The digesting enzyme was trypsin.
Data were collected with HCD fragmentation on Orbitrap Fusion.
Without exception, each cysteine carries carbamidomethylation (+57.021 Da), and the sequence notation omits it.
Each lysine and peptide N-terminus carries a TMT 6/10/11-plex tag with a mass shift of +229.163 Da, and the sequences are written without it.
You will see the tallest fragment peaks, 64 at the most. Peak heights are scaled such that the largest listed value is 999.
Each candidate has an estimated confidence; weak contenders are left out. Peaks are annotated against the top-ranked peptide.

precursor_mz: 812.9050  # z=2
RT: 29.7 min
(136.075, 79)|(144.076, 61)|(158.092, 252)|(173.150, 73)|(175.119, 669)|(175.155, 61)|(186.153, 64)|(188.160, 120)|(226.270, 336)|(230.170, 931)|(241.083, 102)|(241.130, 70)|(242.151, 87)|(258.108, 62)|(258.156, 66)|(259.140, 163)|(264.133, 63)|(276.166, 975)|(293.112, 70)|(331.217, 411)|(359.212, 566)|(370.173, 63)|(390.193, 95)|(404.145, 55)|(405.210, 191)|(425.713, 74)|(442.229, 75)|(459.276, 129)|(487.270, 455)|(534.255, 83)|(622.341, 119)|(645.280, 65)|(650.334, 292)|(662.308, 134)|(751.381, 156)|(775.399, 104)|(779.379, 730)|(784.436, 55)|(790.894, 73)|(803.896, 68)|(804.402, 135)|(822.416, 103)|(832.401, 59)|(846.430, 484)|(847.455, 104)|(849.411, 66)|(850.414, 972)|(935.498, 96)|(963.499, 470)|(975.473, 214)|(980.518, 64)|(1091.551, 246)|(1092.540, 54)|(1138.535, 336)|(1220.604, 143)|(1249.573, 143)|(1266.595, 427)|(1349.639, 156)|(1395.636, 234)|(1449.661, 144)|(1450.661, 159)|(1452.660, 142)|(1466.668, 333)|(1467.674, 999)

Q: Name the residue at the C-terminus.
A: The residue is arginine (R).

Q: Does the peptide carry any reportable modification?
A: None to report.

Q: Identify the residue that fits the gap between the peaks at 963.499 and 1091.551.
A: Delta = 128.052; match: glutamine (Q) (residue mass 128.059).

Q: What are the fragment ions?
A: 175.119 y1 | 276.166 y2 | 405.210 y3 | 534.255 y4 | 662.308 y5 | 775.399 y6 | 846.430 y7 | 975.473 y8 | 1138.535 y9 | 1266.595 y10 | 359.212 b1 | 487.270 b2 | 650.334 b3 | 779.379 b4 | 850.414 b5 | 963.499 b6 | 1091.551 b7 | 1220.604 b8 | 1349.639 b9 | 158.092 y1-NH3 | 258.156 y2-H2O | 259.140 y2-NH3 | 645.280 y5-NH3 | 1249.573 y10-NH3 | 832.401 b5-H2O | 331.217 a1 | 459.276 a2 | 622.341 a3 | 751.381 a4 | 822.416 a5 | 935.498 a6 | 803.896 prec-H2O^2+ | 242.151 int. LQ | 258.108 int. QE | 293.112 int. YE | 442.229 int. EALQ | 136.075 Y immonium | 230.170 intact tag

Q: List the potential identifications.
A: EQYEALQEETR - confident

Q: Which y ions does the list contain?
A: y1, y2, y3, y4, y5, y6, y7, y8, y9 and y10.

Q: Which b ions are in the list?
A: b1, b2, b3, b4, b5, b6, b7, b8 and b9.